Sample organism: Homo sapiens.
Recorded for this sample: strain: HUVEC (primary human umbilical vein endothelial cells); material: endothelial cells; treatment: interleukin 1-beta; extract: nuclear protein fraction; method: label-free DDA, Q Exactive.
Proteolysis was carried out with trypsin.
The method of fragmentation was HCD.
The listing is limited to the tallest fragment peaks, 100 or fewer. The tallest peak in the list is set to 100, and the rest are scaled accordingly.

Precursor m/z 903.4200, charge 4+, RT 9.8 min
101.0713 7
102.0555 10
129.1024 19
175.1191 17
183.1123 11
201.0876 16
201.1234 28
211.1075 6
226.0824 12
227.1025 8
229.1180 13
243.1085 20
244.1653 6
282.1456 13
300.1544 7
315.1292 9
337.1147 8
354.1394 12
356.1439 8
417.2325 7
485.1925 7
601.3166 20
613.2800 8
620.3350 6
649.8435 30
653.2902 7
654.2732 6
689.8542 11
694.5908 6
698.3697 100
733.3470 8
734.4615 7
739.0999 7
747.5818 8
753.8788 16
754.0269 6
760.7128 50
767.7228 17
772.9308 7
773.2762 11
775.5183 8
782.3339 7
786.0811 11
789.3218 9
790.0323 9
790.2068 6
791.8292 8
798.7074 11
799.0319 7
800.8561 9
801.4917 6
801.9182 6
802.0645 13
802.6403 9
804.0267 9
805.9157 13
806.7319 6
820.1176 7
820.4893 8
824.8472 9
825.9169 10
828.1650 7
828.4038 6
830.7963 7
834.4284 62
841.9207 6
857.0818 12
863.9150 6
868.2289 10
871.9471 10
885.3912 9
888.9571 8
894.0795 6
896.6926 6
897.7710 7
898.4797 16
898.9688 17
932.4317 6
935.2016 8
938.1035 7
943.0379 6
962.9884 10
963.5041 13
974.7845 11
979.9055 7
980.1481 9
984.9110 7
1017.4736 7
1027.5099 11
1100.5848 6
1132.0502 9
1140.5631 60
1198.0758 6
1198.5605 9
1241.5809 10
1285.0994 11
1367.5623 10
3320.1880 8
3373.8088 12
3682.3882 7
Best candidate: EVAENQQNQSSDPEEEKGSQPPPAAESQSSLRR with an M+1 precursor
Assignment confidence: very weak
Other contenders: EVAENQQ[+0.9840]NQSSDPEEEKGSQPPPAAESQSSLRR (very weak); EVAENQQN[+0.9840]QSSDPEEEKGSQPPPAAESQSSLRR (very weak); EVAENQQNQ[+0.9840]SSDPEEEKGSQPPPAAESQSSLRR (very weak)
Observed mass: 3609.651 Da (M+1 peak)
Explained peaks for the leading candidate: Imm-Q (101.0713) | a1 (102.0555) | y1 (175.1191) | internal-AE (201.0876) | a2 (201.1234) | b2-H2O (211.1075) | internal-PE (227.1025) | b2 (229.1180) | internal-NQ (243.1085) | b3-H2O (282.1456) | b3 (300.1544) | internal-AEN (315.1292) | internal-PEE (356.1439) | y7++ (417.2325) | y11++ (601.3166) | internal-PEEEK (613.2800) | y12++ (649.8435) | b6-H2O (653.2902) | b6-NH3 (654.2732) | y13-NH3++ (689.8542) | y13++ (698.3697) | y14-NH3++ (753.8788) | y21+++ (760.7128) | b7-NH3 (782.3339) | y15++ (805.9157) | y16-NH3++ (825.9169) | y16++ (834.4284) | y24+++ (857.0818) | y17++ (898.4797) | y18++ (962.9884) | y19++ (1027.5099) | y21-NH3++ (1132.0502) | y21++ (1140.5631) | y22++ (1198.0758) | y23++ (1241.5809) | y24++ (1285.0994)